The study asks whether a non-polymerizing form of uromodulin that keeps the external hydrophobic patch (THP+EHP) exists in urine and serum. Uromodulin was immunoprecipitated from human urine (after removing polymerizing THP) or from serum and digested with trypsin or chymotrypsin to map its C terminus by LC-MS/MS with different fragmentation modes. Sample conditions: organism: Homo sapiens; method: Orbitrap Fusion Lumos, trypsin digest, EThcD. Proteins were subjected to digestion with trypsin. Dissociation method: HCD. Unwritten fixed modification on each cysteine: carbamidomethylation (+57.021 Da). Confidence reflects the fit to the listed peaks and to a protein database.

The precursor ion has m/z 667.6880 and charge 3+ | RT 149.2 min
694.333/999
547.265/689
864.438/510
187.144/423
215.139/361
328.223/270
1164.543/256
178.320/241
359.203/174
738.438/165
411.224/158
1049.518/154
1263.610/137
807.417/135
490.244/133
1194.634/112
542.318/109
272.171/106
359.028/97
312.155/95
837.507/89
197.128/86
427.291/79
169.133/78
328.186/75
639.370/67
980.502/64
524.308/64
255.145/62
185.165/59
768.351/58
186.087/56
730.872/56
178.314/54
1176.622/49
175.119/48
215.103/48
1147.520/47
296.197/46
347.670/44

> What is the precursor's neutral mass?
In daltons, 2000.042, from (m/z − 1.00728) × 3.

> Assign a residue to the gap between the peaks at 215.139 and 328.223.
A gap of 113.084 fits leucine or isoleucine (L/I), residue mass 113.084.

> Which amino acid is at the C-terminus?
The residue is arginine (R).

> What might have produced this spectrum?
* TLLVDPVVDGQGLFGMSPR (99%)

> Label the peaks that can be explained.
175.119: y1
272.171: y2
359.203: y3
490.244: y4
547.265: y5
694.333: y6
347.670: y6(2+)
807.417: y7
864.438: y8
1049.518: y10
1164.543: y11
1263.610: y12
215.139: b2
328.223: b3
427.291: b4
542.318: b5
639.370: b6
738.438: b7
837.507: b8
1194.634: b12
255.145: y2-NH3
1147.520: y11-NH3
197.128: b2-H2O
524.308: b5-H2O
1176.622: b12-H2O
187.144: a2
186.087: internal-GQ
215.103: internal-VD
296.197: internal-PVV
312.155: internal-VDP
328.186: internal-LVD
411.224: internal-VDPV

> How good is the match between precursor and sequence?
Theory gives m/z 667.6873; the error is then +1.0 ppm.